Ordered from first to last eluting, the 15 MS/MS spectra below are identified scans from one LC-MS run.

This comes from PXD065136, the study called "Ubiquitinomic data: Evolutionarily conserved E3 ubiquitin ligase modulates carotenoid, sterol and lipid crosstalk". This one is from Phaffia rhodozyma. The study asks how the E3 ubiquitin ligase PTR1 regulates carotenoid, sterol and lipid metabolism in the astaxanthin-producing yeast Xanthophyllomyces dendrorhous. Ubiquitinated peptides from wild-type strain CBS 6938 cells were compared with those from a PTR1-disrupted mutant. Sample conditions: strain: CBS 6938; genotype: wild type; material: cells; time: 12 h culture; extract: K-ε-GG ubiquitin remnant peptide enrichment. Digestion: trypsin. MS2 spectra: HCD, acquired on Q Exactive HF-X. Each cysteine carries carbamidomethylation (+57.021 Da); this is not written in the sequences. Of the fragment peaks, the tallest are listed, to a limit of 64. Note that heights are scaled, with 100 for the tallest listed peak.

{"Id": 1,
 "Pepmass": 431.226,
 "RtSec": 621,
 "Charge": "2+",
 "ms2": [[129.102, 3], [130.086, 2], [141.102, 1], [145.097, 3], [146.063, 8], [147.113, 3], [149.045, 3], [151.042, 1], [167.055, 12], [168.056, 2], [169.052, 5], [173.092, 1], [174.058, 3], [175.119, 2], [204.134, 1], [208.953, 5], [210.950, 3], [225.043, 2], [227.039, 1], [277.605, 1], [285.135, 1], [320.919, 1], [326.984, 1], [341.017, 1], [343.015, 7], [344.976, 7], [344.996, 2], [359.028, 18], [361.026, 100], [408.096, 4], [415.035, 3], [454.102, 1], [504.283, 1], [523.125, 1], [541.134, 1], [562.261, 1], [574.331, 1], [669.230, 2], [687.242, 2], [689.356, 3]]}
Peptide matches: {"TADGQITR": 0.90}
Molecular formula: C34H60N12O14
Assignments: 145.097 [a2+], 173.092 [b2+], 175.119 [y1+], 574.331 [y5+], 689.356 [y6+]

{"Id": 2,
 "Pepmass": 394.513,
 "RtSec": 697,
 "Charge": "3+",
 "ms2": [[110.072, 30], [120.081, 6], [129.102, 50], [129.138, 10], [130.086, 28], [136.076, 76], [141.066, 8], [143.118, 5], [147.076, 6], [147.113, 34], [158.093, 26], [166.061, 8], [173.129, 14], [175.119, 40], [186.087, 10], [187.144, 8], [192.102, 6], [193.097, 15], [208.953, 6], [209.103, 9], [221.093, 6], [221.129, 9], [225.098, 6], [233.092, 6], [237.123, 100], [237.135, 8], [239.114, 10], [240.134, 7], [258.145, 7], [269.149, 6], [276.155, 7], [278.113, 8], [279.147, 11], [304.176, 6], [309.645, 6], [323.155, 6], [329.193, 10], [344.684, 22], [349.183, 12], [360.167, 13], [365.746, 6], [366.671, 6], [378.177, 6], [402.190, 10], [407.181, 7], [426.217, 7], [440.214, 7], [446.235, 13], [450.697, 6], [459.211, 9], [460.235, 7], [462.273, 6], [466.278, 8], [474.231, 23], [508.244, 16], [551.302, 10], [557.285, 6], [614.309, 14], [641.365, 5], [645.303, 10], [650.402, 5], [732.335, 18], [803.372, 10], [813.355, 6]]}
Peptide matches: {"TYNASHTMEK": 0.99}
Molecular formula: C49H76N14O18S
Assignments: 110.072 [immonium H], 129.102 [y1-H2O+], 130.086 [y1-NH3+], 136.076 [immonium Y], 147.113 [y1+], 158.093 [internal-NA-CO], 186.087 [internal-NA], 225.098 [internal-SH], 237.123 [a2+], 239.114 [internal-HT], 258.145 [y2-H2O+], 276.155 [y2+], 278.113 [internal-YN], 323.155 [y5++], 366.671 [y6++], 402.190 [y7++], 450.697 [y8-NH3++], 459.211 [y8++], 508.244 [y4+], 645.303 [y5+], 732.335 [y6+], 803.372 [y7+]

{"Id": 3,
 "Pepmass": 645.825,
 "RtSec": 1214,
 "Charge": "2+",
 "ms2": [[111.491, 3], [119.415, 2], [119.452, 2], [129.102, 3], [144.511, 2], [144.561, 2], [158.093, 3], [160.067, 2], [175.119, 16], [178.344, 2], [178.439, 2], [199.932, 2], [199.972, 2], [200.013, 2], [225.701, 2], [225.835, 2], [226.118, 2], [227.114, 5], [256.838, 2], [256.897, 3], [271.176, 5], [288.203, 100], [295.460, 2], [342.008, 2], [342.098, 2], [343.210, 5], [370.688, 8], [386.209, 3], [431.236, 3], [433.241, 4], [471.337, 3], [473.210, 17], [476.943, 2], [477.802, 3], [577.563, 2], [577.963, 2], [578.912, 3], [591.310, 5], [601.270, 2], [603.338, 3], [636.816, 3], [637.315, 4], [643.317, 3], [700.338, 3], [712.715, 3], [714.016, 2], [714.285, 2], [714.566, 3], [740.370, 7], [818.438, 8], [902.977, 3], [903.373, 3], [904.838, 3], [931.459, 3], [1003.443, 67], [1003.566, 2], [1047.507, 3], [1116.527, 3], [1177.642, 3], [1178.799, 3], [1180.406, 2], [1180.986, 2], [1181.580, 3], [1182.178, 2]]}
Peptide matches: {"SRNDQVSTDLR": 0.99}
Molecular formula: C50H87N19O21
Assignments: 158.093 [y1-NH3+], 175.119 [y1+], 227.114 [b2-NH3+], 271.176 [y2-NH3+], 288.203 [y2+], 473.210 [b4+], 591.310 [y5+], 601.270 [b5+], 636.816 [prec-H2O++], 637.315 [prec-NH3++], 700.338 [b6+], 818.438 [y7+], 1003.443 [b9+], 1047.507 [y9+], 1116.527 [b10+]

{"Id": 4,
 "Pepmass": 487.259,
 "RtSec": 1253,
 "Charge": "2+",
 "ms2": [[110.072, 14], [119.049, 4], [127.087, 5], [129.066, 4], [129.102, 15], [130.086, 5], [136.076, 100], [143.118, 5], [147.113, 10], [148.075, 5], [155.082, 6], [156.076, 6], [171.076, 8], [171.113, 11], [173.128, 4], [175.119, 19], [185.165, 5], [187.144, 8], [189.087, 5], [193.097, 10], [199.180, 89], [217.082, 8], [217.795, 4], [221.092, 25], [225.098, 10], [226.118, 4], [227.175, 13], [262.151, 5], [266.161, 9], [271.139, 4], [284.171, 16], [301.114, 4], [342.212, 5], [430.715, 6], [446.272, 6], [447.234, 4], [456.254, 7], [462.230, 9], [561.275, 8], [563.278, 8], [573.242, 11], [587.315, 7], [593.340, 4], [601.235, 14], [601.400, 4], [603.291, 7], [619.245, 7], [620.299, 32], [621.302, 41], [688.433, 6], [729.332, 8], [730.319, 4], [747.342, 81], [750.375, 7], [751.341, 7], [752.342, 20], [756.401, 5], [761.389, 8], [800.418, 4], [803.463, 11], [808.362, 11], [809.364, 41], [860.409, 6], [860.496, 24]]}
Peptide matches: {"LIGENYHK": 0.99}
Molecular formula: C44H68N12O13
Assignments: 110.072 [immonium H], 129.102 [y1-H2O+], 130.086 [y1-NH3+], 136.076 [immonium Y], 143.118 [internal-IG-CO], 147.113 [y1+], 171.113 [internal-IG], 199.180 [a2+], 227.175 [b2+], 266.161 [y2-H2O+], 284.171 [y2+], 301.114 [internal-GEN], 430.715 [y7++], 447.234 [y3+], 561.275 [y4+], 729.332 [y6-H2O+], 730.319 [y6-NH3+], 747.342 [y6+]
Likely co-fragmented peptide: YGMGTSAER (2+), giving 175.119 [y1+], 221.092 [b2+], 462.230 [y4+], 563.278 [y5+], 620.299 [y6+], 751.341 [y7+], 808.362 [y8+]

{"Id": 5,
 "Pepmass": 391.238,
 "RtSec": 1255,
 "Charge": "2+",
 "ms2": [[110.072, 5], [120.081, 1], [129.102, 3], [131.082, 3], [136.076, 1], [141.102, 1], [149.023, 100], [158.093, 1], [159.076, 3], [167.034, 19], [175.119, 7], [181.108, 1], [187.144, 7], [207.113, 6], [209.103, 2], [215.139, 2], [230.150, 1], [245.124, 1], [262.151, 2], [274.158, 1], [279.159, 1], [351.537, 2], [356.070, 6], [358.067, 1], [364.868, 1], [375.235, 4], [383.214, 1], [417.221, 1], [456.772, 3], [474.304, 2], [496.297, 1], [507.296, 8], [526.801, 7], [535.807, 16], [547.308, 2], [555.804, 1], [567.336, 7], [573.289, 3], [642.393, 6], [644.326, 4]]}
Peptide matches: {"TIALHAR": 0.90}
Molecular formula: C34H60N12O9
Assignments: 110.072 [immonium H], 158.093 [y1-NH3+], 175.119 [y1+], 187.144 [a2+], 215.139 [b2+], 383.214 [y3+], 496.297 [y4+], 567.336 [y5+]

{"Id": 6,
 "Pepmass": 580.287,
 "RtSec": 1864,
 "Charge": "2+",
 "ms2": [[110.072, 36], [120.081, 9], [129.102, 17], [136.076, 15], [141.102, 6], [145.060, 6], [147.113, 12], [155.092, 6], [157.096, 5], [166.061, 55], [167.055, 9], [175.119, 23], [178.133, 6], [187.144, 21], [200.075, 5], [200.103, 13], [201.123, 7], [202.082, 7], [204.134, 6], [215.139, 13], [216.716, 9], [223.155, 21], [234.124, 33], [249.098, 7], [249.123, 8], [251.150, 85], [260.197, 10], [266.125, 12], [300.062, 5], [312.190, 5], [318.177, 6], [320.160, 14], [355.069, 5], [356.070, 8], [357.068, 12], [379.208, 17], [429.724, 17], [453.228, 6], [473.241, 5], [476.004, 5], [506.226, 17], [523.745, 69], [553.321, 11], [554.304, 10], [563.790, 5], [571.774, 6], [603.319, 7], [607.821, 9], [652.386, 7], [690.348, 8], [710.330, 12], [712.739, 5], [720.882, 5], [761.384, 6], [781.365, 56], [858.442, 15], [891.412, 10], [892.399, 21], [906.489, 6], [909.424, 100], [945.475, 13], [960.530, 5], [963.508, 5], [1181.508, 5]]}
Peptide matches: {"IHQAQEMFR": 0.99}
Molecular formula: C50H78N16O14S
Assignments: 110.072 [immonium H], 120.081 [immonium F], 175.119 [y1+], 200.103 [internal-QA], 223.155 [a2+], 251.150 [b2+], 266.125 [internal-HQ], 379.208 [b3+], 453.228 [y3+], 523.745 [y8++], 571.774 [prec-NH3++], 710.330 [y5+], 781.365 [y6+], 891.412 [y7-H2O+], 892.399 [y7-NH3+], 909.424 [y7+]

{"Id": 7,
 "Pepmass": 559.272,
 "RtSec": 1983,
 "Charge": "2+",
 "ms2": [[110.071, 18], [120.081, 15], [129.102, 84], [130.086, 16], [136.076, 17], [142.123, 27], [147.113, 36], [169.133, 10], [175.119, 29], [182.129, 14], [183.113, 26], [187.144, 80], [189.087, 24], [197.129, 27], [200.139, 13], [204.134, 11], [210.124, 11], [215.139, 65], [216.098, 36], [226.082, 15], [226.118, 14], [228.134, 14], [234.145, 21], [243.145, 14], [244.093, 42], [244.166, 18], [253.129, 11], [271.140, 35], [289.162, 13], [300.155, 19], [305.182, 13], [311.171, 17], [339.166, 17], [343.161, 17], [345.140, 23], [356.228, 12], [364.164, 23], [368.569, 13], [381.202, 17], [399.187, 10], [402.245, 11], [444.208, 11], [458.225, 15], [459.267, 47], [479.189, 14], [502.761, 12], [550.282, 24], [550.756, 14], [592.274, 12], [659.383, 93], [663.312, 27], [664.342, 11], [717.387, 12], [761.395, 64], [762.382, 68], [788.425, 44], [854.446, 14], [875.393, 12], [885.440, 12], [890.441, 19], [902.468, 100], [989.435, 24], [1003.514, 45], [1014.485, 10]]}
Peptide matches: {"KNEYMFASK": 0.90}
Molecular formula: C50H76N12O15S
Assignments: 120.081 [immonium F], 129.102 [y1-H2O+], 130.086 [y1-NH3+], 136.076 [immonium Y], 147.113 [y1+], 226.118 [b2-NH3+], 234.145 [y2+], 243.145 [b2+], 305.182 [y3+], 550.756 [prec-NH3++], 875.393 [y7+], 989.435 [y8+]

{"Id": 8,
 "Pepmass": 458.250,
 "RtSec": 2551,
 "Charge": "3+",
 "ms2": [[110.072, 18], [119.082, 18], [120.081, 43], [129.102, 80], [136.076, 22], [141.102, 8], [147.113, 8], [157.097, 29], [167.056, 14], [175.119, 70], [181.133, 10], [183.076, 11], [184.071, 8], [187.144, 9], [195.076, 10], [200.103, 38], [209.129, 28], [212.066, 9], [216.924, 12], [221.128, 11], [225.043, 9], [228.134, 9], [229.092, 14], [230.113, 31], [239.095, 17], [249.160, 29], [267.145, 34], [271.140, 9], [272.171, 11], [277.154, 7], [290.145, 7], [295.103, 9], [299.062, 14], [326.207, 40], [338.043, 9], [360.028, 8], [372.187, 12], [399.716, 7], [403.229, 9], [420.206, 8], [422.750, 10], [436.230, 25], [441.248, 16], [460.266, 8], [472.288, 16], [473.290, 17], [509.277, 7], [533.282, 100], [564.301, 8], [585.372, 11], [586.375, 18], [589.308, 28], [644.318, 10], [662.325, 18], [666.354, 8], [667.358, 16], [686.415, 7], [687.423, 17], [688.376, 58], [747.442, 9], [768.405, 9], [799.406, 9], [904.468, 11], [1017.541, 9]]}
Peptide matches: {"GVAQIK(gg)EPGGFR": 0.99}
Molecular formula: C60H97N19O18
Assignments: 120.081 [immonium F], 129.102 [a2+], 157.097 [b2+], 175.119 [y1+], 228.134 [b3+], 267.145 [y5++], 436.230 [y4+], 509.277 [y8++], 533.282 [y5+], 564.301 [y9-H2O++], 644.318 [y6-H2O+], 662.325 [y6+], 904.468 [y7+], 1017.541 [y8+]

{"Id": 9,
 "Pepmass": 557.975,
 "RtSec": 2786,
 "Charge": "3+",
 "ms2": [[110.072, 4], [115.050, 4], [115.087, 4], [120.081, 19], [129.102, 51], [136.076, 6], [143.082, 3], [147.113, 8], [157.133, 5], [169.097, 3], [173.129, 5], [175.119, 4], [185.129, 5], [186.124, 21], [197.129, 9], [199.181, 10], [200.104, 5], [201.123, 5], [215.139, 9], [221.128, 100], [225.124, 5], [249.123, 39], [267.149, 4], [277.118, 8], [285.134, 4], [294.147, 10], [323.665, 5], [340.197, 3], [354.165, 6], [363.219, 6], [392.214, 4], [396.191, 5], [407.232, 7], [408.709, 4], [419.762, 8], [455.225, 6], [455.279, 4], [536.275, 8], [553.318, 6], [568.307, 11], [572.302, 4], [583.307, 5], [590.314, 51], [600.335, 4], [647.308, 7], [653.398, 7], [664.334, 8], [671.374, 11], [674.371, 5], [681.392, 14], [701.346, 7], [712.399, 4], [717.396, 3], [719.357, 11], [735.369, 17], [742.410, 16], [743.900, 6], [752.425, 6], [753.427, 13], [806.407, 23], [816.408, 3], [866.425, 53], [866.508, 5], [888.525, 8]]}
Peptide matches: {"GKPK(gg)DLLAAQELM(ox)K": 0.99}
Molecular formula: C72H126N20O23S
Assignments: 129.102 [y1-H2O+], 147.113 [y1+], 169.097 [b2-NH3+], 186.124 [b2+], 277.118 [y2-NH3+], 294.147 [y2+], 323.665 [y5-H2O++], 407.232 [y3+], 455.225 [internal-PK(gg)D], 536.275 [y4+], 568.307 [internal-PK(gg)DL], 600.335 [y5-CH4SO+], 647.308 [y5-NH3+], 664.334 [y5+], 671.374 [y6-CH4SO+], 681.392 [internal-PK(gg)DLL], 735.369 [y6+], 742.410 [y7-CH4SO+], 743.900 [y12++], 752.425 [internal-PK(gg)DLLA], 753.427 [b6+], 806.407 [y7+], 866.508 [b7+]
Likely co-fragmented peptide: TFFEPTSSAK (2+), giving 249.123 [b2+], 392.214 [y4+], 396.191 [b3+], 590.314 [y6+], 719.357 [y7+], 866.425 [y8+]

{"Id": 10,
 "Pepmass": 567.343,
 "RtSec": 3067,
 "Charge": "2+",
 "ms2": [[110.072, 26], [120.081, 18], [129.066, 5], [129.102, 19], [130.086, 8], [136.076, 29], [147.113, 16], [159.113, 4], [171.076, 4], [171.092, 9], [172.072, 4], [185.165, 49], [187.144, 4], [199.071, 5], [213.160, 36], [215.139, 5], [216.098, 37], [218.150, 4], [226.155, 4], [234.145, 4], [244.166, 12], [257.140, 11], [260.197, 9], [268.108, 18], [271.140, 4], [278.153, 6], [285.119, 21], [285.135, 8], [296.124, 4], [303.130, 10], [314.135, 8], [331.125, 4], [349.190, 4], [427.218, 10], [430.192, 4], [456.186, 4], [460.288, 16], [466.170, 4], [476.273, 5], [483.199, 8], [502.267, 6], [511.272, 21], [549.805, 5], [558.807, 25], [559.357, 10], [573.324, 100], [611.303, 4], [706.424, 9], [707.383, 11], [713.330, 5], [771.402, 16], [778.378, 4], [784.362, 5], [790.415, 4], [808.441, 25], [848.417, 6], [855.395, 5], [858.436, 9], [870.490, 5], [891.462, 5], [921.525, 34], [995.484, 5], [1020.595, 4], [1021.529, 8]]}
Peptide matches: {"IVITSTTALSK": 0.99}
Molecular formula: C50H92N12O17
Assignments: 129.102 [y1-H2O+], 130.086 [y1-NH3+], 147.113 [y1+], 185.165 [a2+], 213.160 [b2+], 234.145 [y2+], 808.441 [y8+], 921.525 [y9+], 1020.595 [y10+]

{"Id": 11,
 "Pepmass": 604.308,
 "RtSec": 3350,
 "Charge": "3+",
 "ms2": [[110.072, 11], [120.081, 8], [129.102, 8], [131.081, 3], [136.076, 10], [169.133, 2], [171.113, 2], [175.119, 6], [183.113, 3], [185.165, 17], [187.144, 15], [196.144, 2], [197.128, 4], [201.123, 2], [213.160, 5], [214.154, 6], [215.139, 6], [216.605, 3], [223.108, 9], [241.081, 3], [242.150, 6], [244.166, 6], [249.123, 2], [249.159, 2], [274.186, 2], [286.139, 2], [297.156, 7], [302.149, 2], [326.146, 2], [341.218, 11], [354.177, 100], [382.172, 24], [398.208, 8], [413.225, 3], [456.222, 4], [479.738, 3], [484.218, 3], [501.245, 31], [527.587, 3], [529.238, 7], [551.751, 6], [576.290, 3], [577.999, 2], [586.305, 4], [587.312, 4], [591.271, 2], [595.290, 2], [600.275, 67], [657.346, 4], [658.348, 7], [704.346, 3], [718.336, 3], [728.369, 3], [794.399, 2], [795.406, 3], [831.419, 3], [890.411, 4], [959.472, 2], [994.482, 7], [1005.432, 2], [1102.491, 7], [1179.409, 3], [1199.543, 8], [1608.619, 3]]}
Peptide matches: {"VIQIGTPPDGEQYTHR": 0.99}
Molecular formula: C79H123N23O26
Assignments: 110.072 [immonium H], 136.076 [immonium Y], 175.119 [y1+], 185.165 [a2+], 213.160 [b2+], 341.218 [b3+], 413.225 [y3+], 551.751 [y9++], 576.290 [y4+], 591.271 [y10-H2O++], 600.275 [y10++], 704.346 [y5+], 890.411 [y7+], 1005.432 [y8+], 1102.491 [y9+], 1199.543 [y10+]

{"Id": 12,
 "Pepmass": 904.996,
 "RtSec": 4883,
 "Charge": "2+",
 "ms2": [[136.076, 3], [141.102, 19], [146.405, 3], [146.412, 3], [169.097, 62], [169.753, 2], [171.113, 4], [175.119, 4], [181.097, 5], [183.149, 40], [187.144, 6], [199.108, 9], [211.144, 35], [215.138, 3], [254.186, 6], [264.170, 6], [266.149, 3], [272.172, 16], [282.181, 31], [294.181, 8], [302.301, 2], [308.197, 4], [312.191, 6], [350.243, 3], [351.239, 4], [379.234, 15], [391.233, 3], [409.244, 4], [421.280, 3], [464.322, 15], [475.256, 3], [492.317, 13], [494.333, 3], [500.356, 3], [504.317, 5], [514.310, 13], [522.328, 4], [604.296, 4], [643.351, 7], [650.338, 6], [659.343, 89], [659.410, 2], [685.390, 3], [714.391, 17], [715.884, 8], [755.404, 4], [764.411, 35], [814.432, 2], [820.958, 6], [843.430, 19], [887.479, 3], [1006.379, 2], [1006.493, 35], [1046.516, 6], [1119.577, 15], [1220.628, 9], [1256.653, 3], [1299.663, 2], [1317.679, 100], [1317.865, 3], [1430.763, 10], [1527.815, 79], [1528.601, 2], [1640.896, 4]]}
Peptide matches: {"APIPLPTLYEAEK(gg)PR": 0.99}
Molecular formula: C83H133N21O24
Assignments: 136.076 [immonium Y], 141.102 [a2+], 169.097 [b2+], 171.113 [internal-PT-CO], 175.119 [y1+], 181.097 [internal-PT-H2O], 183.149 [internal-PI-CO], 187.144 [internal-TL-CO], 199.108 [internal-PT], 211.144 [internal-PI], 215.138 [internal-TL], 254.186 [a3+], 264.170 [b3-H2O+], 272.172 [y2+], 282.181 [b3+], 294.181 [internal-LPT-H2O], 308.197 [internal-PIP], 312.191 [internal-LPT], 351.239 [a4+], 379.234 [b4+], 409.244 [internal-PLPT], 421.280 [internal-PIPL], 464.322 [a5+], 475.256 [internal-PTLY], 492.317 [b5+], 514.310 [y3+], 522.328 [internal-PLPTL], 604.296 [internal-PTLYE], 643.351 [y4+], 650.338 [y10-H2O++], 659.343 [y10++], 685.390 [internal-PLPTLY], 714.391 [y5+], 715.884 [y11++], 755.404 [y12-H2O++], 764.411 [y12++], 820.958 [y13++], 843.430 [y6+], 1006.493 [y7+], 1119.577 [y8+], 1220.628 [y9+], 1299.663 [y10-H2O+], 1317.679 [y10+], 1430.763 [y11+], 1527.815 [y12+], 1640.896 [y13+]

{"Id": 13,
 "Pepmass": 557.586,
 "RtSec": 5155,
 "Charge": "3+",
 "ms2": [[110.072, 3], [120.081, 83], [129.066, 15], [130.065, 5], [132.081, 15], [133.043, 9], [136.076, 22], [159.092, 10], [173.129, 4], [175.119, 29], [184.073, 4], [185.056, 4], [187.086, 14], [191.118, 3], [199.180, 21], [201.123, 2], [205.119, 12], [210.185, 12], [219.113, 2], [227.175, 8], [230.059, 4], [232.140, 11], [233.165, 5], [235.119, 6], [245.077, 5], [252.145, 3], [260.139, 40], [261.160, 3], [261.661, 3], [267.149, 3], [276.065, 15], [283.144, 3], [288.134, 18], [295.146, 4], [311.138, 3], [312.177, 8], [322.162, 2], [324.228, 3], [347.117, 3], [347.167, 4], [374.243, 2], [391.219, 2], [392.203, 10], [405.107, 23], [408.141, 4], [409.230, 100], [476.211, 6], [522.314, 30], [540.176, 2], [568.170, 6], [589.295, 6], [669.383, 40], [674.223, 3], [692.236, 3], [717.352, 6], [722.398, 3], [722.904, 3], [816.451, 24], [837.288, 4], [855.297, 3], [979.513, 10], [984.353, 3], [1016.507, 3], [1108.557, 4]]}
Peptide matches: {"TWCDEYFFLPHR": 0.99}
Molecular formula: C79H103N19O20S
Assignments: 110.072 [immonium H], 120.081 [immonium F], 133.043 [immonium C(cam)], 136.076 [immonium Y], 159.092 [immonium W], 175.119 [y1+], 205.119 [y3++], 233.165 [internal-FL-CO], 235.119 [internal-PH], 245.077 [internal-DE], 260.139 [a2+], 261.160 [internal-FL], 261.661 [y4++], 267.149 [internal-FF-CO], 276.065 [internal-CD], 283.144 [internal-YF-CO], 288.134 [b2+], 295.146 [internal-FF], 311.138 [internal-YF], 312.177 [y2+], 347.117 [internal-WC], 391.219 [y3-H2O+], 392.203 [y3-NH3+], 405.107 [internal-CDE], 408.141 [internal-DEY], 409.230 [y3+], 522.314 [y4+], 568.170 [internal-CDEY], 669.383 [y5+], 674.223 [b5-H2O+], 692.236 [b5+], 816.451 [y6+], 837.288 [b6-H2O+], 855.297 [b6+], 979.513 [y7+], 984.353 [b7-H2O+], 1108.557 [y8+]

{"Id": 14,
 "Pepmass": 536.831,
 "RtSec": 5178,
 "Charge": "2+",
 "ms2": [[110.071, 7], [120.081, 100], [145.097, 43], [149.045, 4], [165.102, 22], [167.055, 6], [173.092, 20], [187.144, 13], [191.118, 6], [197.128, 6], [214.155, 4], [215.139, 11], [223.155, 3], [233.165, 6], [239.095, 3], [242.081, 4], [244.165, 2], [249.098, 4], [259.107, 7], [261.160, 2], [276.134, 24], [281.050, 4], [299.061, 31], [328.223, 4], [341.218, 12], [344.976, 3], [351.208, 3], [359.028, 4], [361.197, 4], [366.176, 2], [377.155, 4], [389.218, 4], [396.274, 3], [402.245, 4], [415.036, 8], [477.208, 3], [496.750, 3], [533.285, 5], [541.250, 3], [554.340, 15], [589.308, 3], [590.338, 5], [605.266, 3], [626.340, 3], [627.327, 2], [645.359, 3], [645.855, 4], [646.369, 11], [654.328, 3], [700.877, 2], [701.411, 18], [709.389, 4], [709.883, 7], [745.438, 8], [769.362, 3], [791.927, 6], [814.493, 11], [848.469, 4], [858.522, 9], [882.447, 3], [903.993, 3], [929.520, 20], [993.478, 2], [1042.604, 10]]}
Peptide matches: {"TLLVLMGVAR": 0.90}
Molecular formula: C48H89N13O12S
Assignments: 187.144 [a2+], 197.128 [b2-H2O+], 215.139 [b2+], 328.223 [b3+], 402.245 [y4+], 533.285 [y5+], 646.369 [y6+], 745.438 [y7+], 858.522 [y8+]

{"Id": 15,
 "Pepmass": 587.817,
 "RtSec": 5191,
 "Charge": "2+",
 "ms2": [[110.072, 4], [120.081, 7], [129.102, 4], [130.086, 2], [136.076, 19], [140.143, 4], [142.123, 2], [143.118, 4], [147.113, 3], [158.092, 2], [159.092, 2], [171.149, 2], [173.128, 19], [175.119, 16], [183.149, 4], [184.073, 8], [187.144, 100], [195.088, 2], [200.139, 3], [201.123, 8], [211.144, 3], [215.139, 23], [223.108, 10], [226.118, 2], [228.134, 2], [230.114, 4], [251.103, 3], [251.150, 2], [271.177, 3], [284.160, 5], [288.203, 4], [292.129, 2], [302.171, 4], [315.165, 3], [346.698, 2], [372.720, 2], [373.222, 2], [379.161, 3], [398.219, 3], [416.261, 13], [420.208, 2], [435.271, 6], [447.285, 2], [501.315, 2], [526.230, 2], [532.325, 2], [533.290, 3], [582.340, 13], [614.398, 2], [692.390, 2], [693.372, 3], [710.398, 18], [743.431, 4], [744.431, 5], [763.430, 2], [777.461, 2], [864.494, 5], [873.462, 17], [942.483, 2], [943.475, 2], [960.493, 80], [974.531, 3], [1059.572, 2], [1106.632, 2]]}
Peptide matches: {"TLSYQFFLR": 0.99}
Molecular formula: C57H83N13O14
Assignments: 120.081 [immonium F], 136.076 [immonium Y], 158.092 [y1-NH3+], 173.128 [internal-LS-CO], 175.119 [y1+], 187.144 [a2+], 201.123 [internal-LS], 215.139 [b2+], 223.108 [internal-SY-CO], 251.103 [internal-SY], 271.177 [y2-NH3+], 284.160 [b3-H2O+], 288.203 [y2+], 292.129 [internal-YQ], 302.171 [b3+], 379.161 [internal-SYQ], 435.271 [y3+], 526.230 [internal-SYQF], 582.340 [y4+], 693.372 [y5-NH3+], 710.398 [y5+], 873.462 [y6+], 942.483 [y7-H2O+], 943.475 [y7-NH3+], 960.493 [y7+]
Likely co-fragmented peptide: IHFPLATYAPILSADK (3+), giving 147.113 [y1+], 251.150 [b2+], 398.219 [b3+], 420.208 [y4+], 533.290 [y5+], 743.431 [y7+]